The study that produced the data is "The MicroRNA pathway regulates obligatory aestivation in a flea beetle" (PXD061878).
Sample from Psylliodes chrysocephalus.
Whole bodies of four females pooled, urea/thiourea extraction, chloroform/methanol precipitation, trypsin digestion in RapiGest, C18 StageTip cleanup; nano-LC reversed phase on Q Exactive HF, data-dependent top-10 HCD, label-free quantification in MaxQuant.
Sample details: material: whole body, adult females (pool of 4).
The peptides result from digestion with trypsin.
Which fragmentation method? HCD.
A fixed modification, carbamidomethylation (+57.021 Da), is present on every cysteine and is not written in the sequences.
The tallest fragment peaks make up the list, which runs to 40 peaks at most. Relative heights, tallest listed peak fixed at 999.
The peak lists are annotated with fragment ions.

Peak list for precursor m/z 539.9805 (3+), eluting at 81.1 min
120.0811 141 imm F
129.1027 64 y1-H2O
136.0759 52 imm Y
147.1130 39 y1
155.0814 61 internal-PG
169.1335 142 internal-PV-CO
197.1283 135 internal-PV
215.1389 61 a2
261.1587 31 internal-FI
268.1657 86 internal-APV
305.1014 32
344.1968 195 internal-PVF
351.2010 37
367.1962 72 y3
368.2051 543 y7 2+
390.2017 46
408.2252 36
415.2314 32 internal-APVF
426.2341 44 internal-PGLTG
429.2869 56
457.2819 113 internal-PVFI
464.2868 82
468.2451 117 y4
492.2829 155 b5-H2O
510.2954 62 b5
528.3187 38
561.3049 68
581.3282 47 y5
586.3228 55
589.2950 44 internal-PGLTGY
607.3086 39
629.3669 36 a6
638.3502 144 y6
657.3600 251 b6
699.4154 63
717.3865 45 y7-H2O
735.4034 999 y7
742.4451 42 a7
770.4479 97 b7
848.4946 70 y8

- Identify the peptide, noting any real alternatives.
  ELAPVFIIPGLTGYK
Assignment confidence: 0.99
Other possibilities: n/a

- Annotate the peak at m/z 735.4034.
  The m/z 735.4034 peak is y7, meaning the last 7 residues (PGLTGYK), charge 1+.

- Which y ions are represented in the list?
  y1, y3, y4, y5, y6, y7 and y8.